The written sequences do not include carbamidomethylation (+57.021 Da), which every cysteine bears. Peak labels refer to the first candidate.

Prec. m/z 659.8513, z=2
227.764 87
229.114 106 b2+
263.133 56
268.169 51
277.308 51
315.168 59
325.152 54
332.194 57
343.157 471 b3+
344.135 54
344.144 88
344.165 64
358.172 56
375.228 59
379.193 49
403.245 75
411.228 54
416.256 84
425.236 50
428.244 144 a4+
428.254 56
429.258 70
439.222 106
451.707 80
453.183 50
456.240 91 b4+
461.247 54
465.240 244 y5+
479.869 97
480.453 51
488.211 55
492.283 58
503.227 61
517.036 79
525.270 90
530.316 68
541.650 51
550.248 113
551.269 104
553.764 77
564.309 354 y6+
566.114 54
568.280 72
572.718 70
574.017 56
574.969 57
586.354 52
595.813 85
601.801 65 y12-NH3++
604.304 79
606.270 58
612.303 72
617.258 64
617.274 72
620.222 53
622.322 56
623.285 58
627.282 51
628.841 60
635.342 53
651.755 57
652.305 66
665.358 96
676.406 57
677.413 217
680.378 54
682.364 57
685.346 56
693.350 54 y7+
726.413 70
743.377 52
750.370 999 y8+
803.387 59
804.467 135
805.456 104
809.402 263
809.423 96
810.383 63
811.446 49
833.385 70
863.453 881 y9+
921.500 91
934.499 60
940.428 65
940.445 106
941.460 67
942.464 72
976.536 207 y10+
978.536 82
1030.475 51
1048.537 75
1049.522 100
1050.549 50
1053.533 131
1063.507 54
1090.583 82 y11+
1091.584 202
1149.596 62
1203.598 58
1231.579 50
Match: VENILGEVGGGFK (prob. 99%)
Mods: none; Chemical formula: C59H95N15O19; Calculated monoisotopic mass: 1317.6929 Da; Cleavages seen: 7 of 12; Cleavage: one end was not made by the enzyme; Residues the ladder does not order: V1-E2, G9-K13

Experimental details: Recorded for this sample: organism: Macaca fascicularis; material: sperm. Peptides were produced with trypsin as the protease. MS instrument: timsTOF Pro.